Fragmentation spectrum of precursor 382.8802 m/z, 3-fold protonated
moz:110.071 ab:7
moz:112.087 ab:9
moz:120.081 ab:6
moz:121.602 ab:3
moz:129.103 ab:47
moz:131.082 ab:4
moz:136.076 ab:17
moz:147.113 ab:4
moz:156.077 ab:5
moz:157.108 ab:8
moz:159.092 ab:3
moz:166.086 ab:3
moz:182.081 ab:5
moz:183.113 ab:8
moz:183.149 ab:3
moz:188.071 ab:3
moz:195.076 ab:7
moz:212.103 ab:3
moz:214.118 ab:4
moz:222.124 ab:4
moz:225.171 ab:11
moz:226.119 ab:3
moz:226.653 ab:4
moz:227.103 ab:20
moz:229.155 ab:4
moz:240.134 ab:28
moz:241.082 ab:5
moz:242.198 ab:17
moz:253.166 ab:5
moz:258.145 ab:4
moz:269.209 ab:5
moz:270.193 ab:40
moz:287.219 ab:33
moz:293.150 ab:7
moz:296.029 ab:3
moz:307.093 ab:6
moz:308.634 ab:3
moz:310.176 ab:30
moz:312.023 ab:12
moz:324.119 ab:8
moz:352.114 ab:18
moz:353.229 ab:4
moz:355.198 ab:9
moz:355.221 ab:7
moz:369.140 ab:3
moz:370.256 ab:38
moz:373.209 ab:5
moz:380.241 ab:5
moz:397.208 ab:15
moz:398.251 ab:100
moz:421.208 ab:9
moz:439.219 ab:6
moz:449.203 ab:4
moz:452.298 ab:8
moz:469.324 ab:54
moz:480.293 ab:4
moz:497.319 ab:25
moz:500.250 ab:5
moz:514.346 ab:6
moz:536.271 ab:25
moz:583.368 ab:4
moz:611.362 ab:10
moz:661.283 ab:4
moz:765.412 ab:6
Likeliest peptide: RIQVNPEKY
Confidence in the match: very high, 99%
Alternative assignments: none close
Formula: C51H83N15O15
Calculated monoisotopic mass: 1145.6193 Da
Intensity explained: 62%
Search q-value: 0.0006
Order taken from the database: R1-I2
Matched peaks: {"Imm-R-NH3": 112.09, "Imm-Y": 136.08, "y1": 182.08, "internal NP": 212.10, "internal VN": 214.12, "internal PE": 227.10, "internal EK-H2O": 240.13, "a2": 242.20, "b2-NH3": 253.17, "internal EK": 258.15, "b2": 270.19, "y2-NH3": 293.15, "y2": 310.18, "internal PEK": 355.20, "a3": 370.26, "b3-H2O": 380.24, "b3": 398.25, "y3-H2O": 421.21, "y3": 439.22, "a4": 469.32, "b4-NH3": 480.29, "b4": 497.32, "y4": 536.27, "a5": 583.37, "b5": 611.36}

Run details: Sampled organism(s): Caenorhabditis elegans. The sample: strain: syp-4::ha(ie29); gfp::cosa-1(meIs8); genotype: HA-tagged SYP-4, GFP-tagged COSA-1; material: meiotic nuclei from germline; time: young adult (48 hours after L1); medium: peptone-enriched nematode growth medium with E. coli OP50; treatment: bait: anti-HA antibody (SYP-4::HA); extract: anti-HA immunoprecipitation, in-gel digestion. The protein sample was treated with chymotrypsin for digestion.